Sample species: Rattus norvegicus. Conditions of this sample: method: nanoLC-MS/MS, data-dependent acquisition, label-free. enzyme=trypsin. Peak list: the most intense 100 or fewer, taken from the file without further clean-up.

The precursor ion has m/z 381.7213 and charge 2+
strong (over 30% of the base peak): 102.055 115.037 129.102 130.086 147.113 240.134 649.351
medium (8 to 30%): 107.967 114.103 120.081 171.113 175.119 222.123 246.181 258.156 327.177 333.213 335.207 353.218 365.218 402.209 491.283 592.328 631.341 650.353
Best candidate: IGTGTSVK 99%
Modified residues: none
Chemical formula: C32H59N9O12
Backbone bonds with an ion: 6 of 7
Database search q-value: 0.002
Neutral mass: 761.428 Da
Termini: one end was not made by the enzyme
Peak annotations: y1-H2O (129.10) | y7 (649.35) | y1 (147.11) | y1-NH3 (130.09) | y7-H2O (631.34) | y2 (246.18) | y6 (592.33) | y3 (333.21) | y7 isotope (650.35) | y5 (491.28) | b2 (171.11)